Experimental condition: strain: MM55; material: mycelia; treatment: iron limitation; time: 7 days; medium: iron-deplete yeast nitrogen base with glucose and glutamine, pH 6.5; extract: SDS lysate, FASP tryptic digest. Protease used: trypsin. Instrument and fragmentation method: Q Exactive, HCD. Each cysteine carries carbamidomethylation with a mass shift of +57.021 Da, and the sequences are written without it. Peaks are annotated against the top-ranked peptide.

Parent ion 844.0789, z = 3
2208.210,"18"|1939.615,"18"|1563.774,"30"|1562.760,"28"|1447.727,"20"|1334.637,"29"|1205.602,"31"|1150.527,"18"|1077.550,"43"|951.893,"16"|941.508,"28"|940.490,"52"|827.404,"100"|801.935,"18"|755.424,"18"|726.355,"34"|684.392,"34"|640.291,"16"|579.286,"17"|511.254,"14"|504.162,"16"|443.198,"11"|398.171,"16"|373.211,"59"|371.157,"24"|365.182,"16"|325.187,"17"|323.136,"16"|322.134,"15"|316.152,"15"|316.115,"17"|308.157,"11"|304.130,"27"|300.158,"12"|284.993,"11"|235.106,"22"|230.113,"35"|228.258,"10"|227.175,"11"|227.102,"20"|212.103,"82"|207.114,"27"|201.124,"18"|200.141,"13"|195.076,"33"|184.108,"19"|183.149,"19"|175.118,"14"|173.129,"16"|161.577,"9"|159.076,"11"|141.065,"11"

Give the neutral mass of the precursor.
2529.215 Da, i.e. (m/z − 1.00728) × 3.

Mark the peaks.
175.118 y(1) | 579.286 y(5) | 726.355 y(6) | 827.404 y(7) | 940.490 y(8) | 1077.550 y(9) | 1205.602 y(10) | 1334.637 y(11) | 1447.727 y(12) | 1562.760 y(13) | 230.113 b(2) | 212.103 b(2)-H2O | 316.115 int. GEE | 325.187 int. PNL | 640.291 int. PNLGEE | 1563.774 y(13) isotope

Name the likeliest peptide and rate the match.
TQPNLGEEVDLEQHITFGEFAR
Assignment confidence: 0.99
Next best: nothing close

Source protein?
Clavaminate synthase-like protein (MMYC01_206660, A0A175VWB9), residues 354 to 375.

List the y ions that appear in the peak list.
y1, y5, y6, y7, y8, y9, y10, y11, y12 and y13.

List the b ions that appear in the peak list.
b2.